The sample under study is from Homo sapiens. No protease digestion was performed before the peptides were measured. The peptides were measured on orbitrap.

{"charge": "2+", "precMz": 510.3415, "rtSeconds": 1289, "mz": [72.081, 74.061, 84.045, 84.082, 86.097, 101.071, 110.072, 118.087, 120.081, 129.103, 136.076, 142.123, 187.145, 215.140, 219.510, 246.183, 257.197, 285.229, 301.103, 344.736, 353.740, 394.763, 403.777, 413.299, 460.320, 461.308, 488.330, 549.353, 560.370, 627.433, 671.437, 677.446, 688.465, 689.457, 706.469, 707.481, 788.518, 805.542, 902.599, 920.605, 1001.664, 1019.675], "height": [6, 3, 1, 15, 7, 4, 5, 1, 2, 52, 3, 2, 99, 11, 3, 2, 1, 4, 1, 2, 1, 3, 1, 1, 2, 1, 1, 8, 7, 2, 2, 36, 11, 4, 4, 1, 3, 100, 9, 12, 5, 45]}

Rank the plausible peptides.
TIKKRFKV (0.99)

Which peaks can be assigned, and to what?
{"72.081": "imm(V)", "74.061": "a1", "84.082": "imm(K-NH3)", "86.097": "imm(L/I)", "118.087": "y1", "120.081": "imm(F)", "187.145": "a2", "215.140": "b2", "246.183": "y2", "257.197": "int KK", "394.763": "y6-NH3^2", "413.299": "int KKR", "549.353": "y4", "560.370": "int KKRF", "627.433": "b5", "677.446": "y5", "788.518": "y6-NH3", "805.542": "y6", "902.599": "b7", "1019.675": "parent"}

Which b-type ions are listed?
b2, b5 and b7.